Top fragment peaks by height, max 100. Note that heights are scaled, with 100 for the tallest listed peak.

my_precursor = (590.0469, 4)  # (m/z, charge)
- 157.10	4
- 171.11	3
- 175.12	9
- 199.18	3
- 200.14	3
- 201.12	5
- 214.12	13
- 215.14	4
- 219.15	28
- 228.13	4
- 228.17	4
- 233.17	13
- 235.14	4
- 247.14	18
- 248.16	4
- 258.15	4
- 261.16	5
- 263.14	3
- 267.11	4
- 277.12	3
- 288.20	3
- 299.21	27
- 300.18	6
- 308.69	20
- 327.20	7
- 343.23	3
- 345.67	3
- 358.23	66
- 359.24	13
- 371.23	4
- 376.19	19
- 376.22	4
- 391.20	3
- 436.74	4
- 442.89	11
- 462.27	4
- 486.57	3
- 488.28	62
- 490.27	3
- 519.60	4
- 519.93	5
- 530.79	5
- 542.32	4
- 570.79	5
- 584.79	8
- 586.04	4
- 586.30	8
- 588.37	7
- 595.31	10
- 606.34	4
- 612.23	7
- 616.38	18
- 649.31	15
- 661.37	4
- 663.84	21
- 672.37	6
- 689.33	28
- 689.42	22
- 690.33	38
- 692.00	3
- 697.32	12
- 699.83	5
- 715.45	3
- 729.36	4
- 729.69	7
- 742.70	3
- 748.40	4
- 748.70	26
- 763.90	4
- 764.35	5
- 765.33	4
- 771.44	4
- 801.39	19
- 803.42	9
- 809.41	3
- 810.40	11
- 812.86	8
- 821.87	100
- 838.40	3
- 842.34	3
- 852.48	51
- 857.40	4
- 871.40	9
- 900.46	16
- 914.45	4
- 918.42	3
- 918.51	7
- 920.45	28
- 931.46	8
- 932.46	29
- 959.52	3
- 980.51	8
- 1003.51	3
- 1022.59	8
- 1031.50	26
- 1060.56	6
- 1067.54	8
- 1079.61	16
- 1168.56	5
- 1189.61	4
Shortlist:
#1 LGLMRDDVMHETEDVKEAIR [almost certain]
Chemical formula: C98H165N29O34S2; Calculated monoisotopic mass: 2356.1515 Da; Cleavages seen: 16 of 19; Measured neutral mass: 2356.158 Da; Stretches of unproven order: M4-D7
Peak identities: b14^2 821.87, y6^2 358.23, y4 488.28, y19^3 748.70, b9 1031.50, y11^2 663.84, y5^2 308.69, b7 801.39, y5 616.38, b8 900.46, b11^2 649.31, y3 359.24, y11^3 442.89, y10^2 595.31, b15^2 871.40, y1 175.12, b10^2 584.79, b14-18^2 812.86, y10-18^2 586.30, y18^3 729.69, y9 1060.56, y5-17^2 300.18, y9^2 530.79, b12^2 699.83, y13^3 iso1 519.93, b13^2 764.35, b10 1168.56, y13^3 519.60, y12^2 729.36, HE internal 267.11, y10 1189.61, KE internal 258.15, VK internal 228.17, y6 715.45, y12^3 486.57, b2 171.11, y17^3 692.00, a9 1003.51, y8 959.52, y2 288.20

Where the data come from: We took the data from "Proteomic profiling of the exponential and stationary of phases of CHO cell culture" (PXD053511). Sample organism: Cricetulus griseus. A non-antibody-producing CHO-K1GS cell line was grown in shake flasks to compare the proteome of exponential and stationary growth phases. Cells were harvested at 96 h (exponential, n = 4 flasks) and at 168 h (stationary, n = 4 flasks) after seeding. Cells treated briefly with cycloheximide, pelleted, RIPA lysis with sonication, semi-automated SP3 tryptic digestion; nano-LC C18 (50 cm PepMap) 140 min gradient, Orbitrap Eclipse positive-mode DDA with HCD, Orbitrap MS2. Conditions of this sample: strain: CHO-K1GS (non-antibody producing); material: cell pellet; medium: CD FortiCHO with 4 mM L-glutamine; treatment: cycloheximide before harvest; dose: 100 µg/ml for 5 min; time: 96 h (exponential phase). Protease: trypsin. Spectra from Orbitrap Eclipse, fragmentation method HCD.